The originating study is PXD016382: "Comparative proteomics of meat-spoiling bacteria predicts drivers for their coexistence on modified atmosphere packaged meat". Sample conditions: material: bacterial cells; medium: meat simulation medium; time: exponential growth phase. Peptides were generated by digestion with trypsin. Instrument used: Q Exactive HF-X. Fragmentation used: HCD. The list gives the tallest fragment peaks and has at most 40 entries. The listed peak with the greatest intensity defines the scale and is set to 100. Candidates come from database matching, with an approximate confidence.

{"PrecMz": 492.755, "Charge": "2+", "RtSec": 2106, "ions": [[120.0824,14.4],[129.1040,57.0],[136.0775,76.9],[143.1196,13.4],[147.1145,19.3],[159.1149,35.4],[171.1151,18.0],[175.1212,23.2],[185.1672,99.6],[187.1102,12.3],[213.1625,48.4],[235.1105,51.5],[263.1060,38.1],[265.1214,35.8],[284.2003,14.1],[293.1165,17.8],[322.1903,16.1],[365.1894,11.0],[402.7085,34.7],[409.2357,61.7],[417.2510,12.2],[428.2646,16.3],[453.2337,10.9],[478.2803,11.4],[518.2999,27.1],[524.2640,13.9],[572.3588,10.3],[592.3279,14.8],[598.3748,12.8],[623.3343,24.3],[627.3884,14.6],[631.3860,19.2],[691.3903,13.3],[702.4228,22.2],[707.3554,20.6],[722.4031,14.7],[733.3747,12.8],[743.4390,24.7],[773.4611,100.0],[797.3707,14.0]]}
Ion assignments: 175.12 is y1 | 409.24 is y3 | 524.26 is y4 | 623.33 is y5 | 722.40 is y6 | 263.11 is b2 | 235.11 is a2 | 120.08 is Imm-F
Sequence: DFVVDPHR
Reliability: secure, 99%
Elemental formula: C44H65N13O13
Calculated monoisotopic mass: 983.4825 Da
Intensity explained: 22%
Protein match: Beta-lactamase class C and other penicillin binding proteins (C122C_0960, A0A9Q3XUF8)
Location: 251-258
Organism: Leuconostoc gasicomitatum
Further peaks fit a co-eluting peptide: IVAAITAQAK (2+, m/z 493.31): 147.11 is y1 | 213.16 is b2 | 284.20 is b3 | 417.25 is y4 | 518.30 is y5 | 631.39 is y6 | 702.42 is y7 | 773.46 is y8